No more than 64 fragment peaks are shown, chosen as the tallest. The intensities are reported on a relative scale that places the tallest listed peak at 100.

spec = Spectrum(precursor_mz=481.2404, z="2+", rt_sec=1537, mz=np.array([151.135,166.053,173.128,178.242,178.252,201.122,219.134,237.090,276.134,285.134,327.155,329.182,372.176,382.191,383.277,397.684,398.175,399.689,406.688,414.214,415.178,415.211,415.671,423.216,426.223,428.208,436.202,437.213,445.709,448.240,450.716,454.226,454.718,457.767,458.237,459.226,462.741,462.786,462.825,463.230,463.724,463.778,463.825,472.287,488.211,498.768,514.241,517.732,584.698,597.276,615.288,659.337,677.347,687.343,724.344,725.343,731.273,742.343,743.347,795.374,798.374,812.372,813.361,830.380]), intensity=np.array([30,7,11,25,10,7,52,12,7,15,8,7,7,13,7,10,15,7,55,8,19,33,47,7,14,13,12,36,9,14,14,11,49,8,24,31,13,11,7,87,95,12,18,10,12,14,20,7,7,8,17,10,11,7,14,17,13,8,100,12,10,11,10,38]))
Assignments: 219.134 -> y2 +SL, 448.240 -> y4 +TQ, 677.347 -> y6 +TQ, 285.134 -> b2 +FH, 514.241 -> b4 +TQ, 615.288 -> b5 +T, 743.347 -> b6 +Q, 372.176 -> b6²⁺, 830.380 -> b7 +S, 201.122 -> y2-H2O, 329.182 -> y3-H2O, 659.337 -> y6-H2O, 597.276 -> b5-H2O, 725.343 -> b6-H2O, 812.372 -> b7-H2O, 813.361 -> b7-NH3, 406.688 -> b7-H2O²⁺
Best candidate: FHTQTQSL, firm
Modified residues: none | Calculated monoisotopic mass: 960.4665 Da | Mass error: -0.3 ppm | Explained intensity: 32% | Bond coverage: 5 of 7 | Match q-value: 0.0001 | From protein: RNA/RNP complex-1-interacting phosphatase (DUSP11, O75319) | Protein positions: 253-260 | Species: Homo sapiens | Precursor neutral mass: 960.466 Da

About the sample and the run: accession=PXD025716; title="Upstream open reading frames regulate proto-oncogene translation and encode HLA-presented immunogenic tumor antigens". Sample source (organism): Homo sapiens. Sample conditions: material: CD34-enriched hematopoietic progenitor cells from mobilized blood; clinical group: benign (no hematological malignancy); extract: HLA class I peptides (W6/32 immunoaffinity); method: nano-LC-MS/MS, Orbitrap Fusion Lumos, CID, positive. No protease digestion was performed before the peptides were measured. Fragmentation | CID.